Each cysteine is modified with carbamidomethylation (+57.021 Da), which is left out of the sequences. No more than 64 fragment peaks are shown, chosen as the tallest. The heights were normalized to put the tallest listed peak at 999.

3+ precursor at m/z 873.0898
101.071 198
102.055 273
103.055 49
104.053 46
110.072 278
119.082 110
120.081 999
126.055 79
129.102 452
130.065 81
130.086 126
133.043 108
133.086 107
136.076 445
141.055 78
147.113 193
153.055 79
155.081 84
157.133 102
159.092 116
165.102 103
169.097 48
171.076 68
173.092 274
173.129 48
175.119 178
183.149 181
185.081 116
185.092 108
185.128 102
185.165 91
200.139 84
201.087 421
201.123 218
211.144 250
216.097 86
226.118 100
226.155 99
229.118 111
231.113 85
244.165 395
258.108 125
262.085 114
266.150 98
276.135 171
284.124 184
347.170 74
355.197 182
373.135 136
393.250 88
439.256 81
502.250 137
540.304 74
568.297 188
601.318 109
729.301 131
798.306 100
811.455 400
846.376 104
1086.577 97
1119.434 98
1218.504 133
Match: AEGDPPACYGTVLAEFQPLVEEPK
Confidence: 99%
Chemical formula: C117H177N27O39S; Theoretical neutral mass: 2616.2418 Da; Error: +2.2 ppm; Share of listed intensity explained: 72%; Protein match: Albumin (Alb, P02770); Residues: 386-409; Measured neutral mass: 2616.248 Da; Specificity: one end was not made by the enzyme
Identified fragments:
101.071	immonium Q
102.055	immonium E
120.081	immonium F
129.102	y1-H2O
130.086	y1-NH3
133.043	immonium C(cam)
136.076	immonium Y
147.113	y1
157.133	internal-LA-CO
169.097	internal-PA
173.092	a2
173.129	internal-TV-CO
183.149	internal-PL-CO
185.128	internal-LA
201.087	b2
201.123	internal-TV
211.144	internal-PL
226.118	internal-QP
226.155	y2-H2O
229.118	internal-VE
244.165	y2
258.108	b3
266.150	internal-PPA
276.135	internal-FQ
355.197	y3-H2O
373.135	b4
439.256	internal-PLVE
502.250	y4
568.297	internal-PLVEE
601.318	y5
798.306	b8
811.455	y7
1086.577	y9
1119.434	b11
1218.504	b12

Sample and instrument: Organism of origin: Rattus norvegicus. Sample conditions: method: nanoLC-MS/MS, data-dependent acquisition, label-free. enzyme=trypsin.